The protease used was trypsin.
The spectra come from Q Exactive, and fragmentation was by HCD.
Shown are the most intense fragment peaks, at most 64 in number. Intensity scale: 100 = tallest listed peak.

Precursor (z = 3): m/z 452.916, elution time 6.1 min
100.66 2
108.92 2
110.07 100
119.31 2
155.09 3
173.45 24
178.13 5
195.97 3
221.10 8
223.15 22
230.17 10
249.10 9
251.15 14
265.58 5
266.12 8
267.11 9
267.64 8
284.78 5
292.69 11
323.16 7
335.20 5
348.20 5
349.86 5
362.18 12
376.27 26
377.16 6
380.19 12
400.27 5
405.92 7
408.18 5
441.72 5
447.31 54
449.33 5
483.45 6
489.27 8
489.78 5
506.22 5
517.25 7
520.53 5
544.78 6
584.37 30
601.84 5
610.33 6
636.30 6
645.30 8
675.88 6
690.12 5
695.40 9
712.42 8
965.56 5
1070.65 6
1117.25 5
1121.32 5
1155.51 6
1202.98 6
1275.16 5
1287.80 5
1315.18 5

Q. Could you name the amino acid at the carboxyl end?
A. Lysine (K)

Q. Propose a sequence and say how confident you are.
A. HLEHQQHAK(tmt)
How sure: firm
Not ruled out: -

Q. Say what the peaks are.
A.
376.27 y1
447.31 y2
584.37 y3
292.69 y3^2
712.42 y4
489.27 y6^2
610.33 y8^2
251.15 b2
380.19 b3
517.25 b4
645.30 b5
323.16 b5^2
695.40 y4-NH3
348.20 y4-NH3^2
544.78 y7-H2O^2
362.18 b3-H2O
223.15 a2
249.10 internal EH-H2O
266.12 internal HQ
267.11 internal EH
110.07 imm. H
230.17 tag ion

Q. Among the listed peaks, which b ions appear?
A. b2, b3, b4 and b5.